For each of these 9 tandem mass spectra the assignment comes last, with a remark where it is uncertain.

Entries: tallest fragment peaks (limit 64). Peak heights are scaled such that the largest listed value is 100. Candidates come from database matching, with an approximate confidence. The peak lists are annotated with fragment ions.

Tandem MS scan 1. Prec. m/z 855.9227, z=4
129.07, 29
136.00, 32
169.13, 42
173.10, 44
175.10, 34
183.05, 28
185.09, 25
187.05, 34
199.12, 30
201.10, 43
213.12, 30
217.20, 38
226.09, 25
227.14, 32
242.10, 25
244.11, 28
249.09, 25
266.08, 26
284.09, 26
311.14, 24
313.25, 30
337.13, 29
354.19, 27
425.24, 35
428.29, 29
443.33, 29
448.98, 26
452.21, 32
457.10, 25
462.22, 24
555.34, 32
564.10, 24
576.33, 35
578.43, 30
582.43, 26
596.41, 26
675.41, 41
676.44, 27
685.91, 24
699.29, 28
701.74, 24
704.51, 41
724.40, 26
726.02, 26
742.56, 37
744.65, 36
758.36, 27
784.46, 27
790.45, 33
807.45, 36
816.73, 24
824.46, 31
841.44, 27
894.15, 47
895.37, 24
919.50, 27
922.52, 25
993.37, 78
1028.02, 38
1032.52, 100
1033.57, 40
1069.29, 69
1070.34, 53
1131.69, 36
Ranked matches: unknown

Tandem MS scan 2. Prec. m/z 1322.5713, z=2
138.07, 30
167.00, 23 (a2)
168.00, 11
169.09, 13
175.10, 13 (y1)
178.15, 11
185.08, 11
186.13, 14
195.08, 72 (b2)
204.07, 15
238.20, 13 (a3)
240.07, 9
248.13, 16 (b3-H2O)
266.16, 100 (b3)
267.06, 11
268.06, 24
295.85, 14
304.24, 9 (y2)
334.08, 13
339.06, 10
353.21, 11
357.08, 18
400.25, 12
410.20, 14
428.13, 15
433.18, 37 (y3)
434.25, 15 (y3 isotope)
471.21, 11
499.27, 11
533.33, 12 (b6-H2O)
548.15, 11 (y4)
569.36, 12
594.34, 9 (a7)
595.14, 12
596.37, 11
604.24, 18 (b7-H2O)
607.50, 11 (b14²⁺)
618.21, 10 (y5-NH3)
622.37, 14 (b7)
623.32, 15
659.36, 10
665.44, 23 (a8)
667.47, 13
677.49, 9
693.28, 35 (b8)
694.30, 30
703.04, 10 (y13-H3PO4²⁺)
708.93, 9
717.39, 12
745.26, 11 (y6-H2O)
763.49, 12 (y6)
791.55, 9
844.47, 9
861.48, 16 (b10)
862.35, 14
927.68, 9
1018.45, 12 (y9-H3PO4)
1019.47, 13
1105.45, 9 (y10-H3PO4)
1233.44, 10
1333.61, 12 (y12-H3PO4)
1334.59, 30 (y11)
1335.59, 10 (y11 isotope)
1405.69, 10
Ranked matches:
* GHAPSTAAPAPSPAPMSSS(ph)VQSDEER [55%]
* GHAPSTAAPAPSPAPMSS(ph)SVQSDEER [15%]
* GHAPSTAAPAPSPAPMS(ph)SSVQSDEER [15%]
* GHAPSTAAPAPS(ph)PAPMSSSVQSDEER [10%]
The doubt is over which residue is modified.

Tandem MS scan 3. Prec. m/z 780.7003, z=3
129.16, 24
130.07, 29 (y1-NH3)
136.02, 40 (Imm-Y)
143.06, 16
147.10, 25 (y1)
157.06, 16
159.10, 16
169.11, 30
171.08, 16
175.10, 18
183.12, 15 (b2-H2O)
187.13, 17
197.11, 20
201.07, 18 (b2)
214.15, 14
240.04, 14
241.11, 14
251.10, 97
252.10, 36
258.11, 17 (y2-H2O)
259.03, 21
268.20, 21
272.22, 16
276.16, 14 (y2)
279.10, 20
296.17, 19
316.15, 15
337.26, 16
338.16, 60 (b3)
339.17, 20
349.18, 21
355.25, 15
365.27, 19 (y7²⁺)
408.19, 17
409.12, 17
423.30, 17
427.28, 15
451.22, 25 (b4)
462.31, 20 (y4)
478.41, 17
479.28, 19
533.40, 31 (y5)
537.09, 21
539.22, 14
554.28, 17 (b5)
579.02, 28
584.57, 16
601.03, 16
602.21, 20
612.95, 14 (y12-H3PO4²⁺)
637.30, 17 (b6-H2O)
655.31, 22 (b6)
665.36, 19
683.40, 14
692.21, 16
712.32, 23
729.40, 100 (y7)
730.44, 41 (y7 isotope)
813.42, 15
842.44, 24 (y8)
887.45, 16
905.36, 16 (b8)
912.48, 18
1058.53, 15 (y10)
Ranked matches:
* AEHICTYSLS(ph)PSELPVASVEK [95%]

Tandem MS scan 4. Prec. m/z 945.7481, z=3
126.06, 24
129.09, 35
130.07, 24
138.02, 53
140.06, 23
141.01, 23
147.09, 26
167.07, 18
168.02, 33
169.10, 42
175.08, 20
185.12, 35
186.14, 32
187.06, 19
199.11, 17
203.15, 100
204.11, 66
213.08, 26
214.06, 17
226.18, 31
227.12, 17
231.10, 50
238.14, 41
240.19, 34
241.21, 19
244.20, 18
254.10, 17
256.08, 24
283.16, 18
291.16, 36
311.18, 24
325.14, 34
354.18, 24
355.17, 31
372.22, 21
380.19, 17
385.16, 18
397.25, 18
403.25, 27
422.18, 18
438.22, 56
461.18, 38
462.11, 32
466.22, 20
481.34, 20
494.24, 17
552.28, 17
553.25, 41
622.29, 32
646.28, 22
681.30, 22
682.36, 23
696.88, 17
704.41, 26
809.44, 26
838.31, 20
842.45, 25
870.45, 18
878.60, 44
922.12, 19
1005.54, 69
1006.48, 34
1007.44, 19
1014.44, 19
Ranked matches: not identified

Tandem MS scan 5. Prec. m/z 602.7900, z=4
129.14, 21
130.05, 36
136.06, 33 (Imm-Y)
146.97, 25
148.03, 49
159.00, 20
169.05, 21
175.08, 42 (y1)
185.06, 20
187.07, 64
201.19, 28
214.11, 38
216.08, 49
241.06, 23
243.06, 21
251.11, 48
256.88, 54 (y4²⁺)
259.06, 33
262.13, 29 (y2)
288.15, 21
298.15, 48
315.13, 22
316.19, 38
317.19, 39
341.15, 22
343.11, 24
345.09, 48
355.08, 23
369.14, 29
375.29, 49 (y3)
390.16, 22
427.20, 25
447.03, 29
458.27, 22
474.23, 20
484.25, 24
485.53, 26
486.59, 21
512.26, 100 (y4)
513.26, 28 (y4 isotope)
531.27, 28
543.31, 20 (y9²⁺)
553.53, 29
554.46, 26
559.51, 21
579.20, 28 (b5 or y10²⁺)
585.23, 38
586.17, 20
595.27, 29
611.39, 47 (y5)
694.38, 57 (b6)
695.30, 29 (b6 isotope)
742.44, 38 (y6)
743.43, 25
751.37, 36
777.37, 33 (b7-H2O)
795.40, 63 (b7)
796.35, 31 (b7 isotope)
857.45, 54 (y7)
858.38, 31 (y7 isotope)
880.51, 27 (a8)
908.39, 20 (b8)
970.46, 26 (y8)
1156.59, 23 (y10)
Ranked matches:
* VPRPEDTLT(ph)YADLDMVHLSR [80%]
* VPRPEDTLTY(ph)ADLDMVHLSR [15%]
The doubt is over which residue is modified.

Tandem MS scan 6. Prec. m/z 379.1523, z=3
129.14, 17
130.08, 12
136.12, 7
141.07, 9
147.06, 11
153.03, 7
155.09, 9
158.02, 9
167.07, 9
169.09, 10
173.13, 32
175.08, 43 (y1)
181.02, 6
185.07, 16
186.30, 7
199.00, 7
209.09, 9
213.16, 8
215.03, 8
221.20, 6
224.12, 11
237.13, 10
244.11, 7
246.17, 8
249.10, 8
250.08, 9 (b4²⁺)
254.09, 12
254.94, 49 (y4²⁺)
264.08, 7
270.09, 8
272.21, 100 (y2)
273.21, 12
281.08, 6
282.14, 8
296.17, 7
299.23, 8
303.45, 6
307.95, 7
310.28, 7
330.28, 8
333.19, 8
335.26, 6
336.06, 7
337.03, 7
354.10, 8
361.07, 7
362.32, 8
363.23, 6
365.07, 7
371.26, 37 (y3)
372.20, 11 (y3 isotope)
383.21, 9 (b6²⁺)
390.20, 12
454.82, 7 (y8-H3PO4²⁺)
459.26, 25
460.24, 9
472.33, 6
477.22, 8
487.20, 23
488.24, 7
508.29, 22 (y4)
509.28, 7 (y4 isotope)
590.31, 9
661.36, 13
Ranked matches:
* ESDS(ph)EHVPR [50%]
* ES(ph)DSEHVPR [50%]
The doubt is over which residue is modified.

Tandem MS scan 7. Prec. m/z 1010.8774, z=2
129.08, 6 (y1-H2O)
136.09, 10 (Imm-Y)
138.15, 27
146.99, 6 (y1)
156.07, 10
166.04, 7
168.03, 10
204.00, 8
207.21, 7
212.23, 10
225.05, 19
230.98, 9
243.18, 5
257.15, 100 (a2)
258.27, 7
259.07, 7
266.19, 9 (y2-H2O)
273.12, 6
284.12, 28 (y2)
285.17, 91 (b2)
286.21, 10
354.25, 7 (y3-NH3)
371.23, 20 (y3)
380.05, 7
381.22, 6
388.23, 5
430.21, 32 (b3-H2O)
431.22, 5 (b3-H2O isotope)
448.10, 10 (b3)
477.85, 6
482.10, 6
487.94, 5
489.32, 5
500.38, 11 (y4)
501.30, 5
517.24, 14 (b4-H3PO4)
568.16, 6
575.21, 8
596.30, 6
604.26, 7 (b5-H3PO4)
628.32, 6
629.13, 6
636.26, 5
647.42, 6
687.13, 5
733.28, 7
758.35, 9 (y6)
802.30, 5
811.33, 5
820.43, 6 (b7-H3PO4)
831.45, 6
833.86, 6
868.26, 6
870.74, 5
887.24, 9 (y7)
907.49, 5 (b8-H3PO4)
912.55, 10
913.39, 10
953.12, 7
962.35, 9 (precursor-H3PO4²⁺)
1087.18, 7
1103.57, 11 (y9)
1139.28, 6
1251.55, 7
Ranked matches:
* HFYS(ph)SSESEEEEESHK [50%]
* HFYSS(ph)SESEEEEESHK [25%]
* HFYSSS(ph)ESEEEEESHK [20%]
The doubt is over which residue is modified.

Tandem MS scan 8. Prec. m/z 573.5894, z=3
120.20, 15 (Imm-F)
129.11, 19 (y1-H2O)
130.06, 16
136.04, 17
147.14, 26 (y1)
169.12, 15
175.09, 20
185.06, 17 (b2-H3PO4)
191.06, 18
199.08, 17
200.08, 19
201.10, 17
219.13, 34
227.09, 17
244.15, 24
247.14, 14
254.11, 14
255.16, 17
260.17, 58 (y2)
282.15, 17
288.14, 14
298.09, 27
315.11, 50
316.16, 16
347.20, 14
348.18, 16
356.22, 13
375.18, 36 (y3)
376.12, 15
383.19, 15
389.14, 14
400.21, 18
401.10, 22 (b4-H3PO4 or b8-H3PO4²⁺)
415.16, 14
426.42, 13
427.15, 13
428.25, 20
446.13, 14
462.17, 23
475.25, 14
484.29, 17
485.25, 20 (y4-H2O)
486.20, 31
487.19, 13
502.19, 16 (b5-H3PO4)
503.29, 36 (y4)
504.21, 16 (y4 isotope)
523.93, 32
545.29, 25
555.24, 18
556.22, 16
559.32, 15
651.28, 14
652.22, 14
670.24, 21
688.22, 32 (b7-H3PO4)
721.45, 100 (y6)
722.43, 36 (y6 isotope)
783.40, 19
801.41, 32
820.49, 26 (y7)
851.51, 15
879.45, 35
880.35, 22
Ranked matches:
* S(ph)DSETEGLVFAQDLK [40%]
* SDS(ph)ETEGLVFAQDLK [30%]
* SDSET(ph)EGLVFAQDLK [25%]
The doubt is over which residue is modified.

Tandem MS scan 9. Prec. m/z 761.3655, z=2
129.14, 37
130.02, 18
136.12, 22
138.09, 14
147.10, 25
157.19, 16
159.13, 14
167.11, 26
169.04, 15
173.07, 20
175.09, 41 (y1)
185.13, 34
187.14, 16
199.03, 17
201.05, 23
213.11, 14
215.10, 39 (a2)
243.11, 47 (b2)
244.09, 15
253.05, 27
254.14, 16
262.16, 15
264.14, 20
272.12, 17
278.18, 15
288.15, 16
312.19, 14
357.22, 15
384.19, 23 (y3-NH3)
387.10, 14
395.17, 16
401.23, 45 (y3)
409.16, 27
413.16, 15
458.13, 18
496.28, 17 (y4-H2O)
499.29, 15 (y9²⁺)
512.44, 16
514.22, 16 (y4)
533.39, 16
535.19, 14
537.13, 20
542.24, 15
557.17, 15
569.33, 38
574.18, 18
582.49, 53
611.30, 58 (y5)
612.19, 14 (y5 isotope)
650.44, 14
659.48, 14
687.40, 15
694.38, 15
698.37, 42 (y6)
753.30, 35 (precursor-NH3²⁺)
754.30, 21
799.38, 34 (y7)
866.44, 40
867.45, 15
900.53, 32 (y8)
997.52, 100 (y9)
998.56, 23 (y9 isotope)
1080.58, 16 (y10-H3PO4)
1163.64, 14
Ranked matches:
* LETT(ph)PTTSPLPER [85%]
* LET(ph)TPTTSPLPER [15%]
The doubt is over which residue is modified.

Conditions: organism=Mus musculus. The instrument in this experiment was Orbitrap Fusion Lumos. Fragment tolerance: 0.5 m/z.